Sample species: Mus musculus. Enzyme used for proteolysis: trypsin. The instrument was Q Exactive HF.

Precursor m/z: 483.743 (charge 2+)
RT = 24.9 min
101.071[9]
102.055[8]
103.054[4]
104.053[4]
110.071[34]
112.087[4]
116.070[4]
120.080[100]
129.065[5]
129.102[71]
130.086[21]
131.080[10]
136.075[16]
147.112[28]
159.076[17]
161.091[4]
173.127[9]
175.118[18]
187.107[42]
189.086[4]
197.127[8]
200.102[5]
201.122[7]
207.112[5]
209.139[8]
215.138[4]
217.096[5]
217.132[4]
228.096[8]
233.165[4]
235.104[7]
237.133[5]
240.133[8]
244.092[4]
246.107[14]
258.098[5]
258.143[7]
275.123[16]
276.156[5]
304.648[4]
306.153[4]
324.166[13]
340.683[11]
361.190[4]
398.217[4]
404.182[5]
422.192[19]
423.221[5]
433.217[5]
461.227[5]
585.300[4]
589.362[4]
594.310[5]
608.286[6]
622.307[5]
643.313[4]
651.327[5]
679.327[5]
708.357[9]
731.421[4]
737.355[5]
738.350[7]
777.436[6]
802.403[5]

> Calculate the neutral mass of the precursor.
965.471 Da = 2 × (m/z − 1.00728).

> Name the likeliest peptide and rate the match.
TGSLFHHPA (0.99)

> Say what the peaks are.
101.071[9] unassigned
102.055[8] unassigned
103.054[4] unassigned
104.053[4] unassigned
110.071[34] imm. H
112.087[4] unassigned
116.070[4] unassigned
120.080[100] imm. F
129.065[5] unassigned
129.102[71] unassigned
130.086[21] unassigned
131.080[10] a2
136.075[16] unassigned
147.112[28] unassigned
159.076[17] b2
161.091[4] unassigned
173.127[9] unassigned
175.118[18] unassigned
187.107[42] y2
189.086[4] unassigned
197.127[8] unassigned
200.102[5] unassigned
201.122[7] unassigned
207.112[5] unassigned
209.139[8] unassigned
215.138[4] unassigned
217.096[5] unassigned
217.132[4] unassigned
228.096[8] b3-H2O
233.165[4] unassigned
235.104[7] unassigned
237.133[5] unassigned
240.133[8] int(GSL-H2O)
244.092[4] unassigned
246.107[14] b3
258.098[5] unassigned
258.143[7] int(GSL)
275.123[16] unassigned
276.156[5] unassigned
304.648[4] y5²⁺
306.153[4] y3-H2O
324.166[13] y3
340.683[11] unassigned
361.190[4] y6²⁺
398.217[4] int(LFH)
404.182[5] unassigned
422.192[19] int(FHH)
423.221[5] unassigned
433.217[5] y8²⁺
461.227[5] y4
585.300[4] unassigned
589.362[4] unassigned
594.310[5] unassigned
608.286[6] y5
622.307[5] unassigned
643.313[4] b6
651.327[5] unassigned
679.327[5] unassigned
708.357[9] unassigned
731.421[4] unassigned
737.355[5] unassigned
738.350[7] unassigned
777.436[6] unassigned
802.403[5] unassigned

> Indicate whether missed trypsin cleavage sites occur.
No missed sites.

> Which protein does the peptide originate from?
Proline dehydrogenase 1, mitochondrial (Prodh, Q9WU79), residues 591 to 599.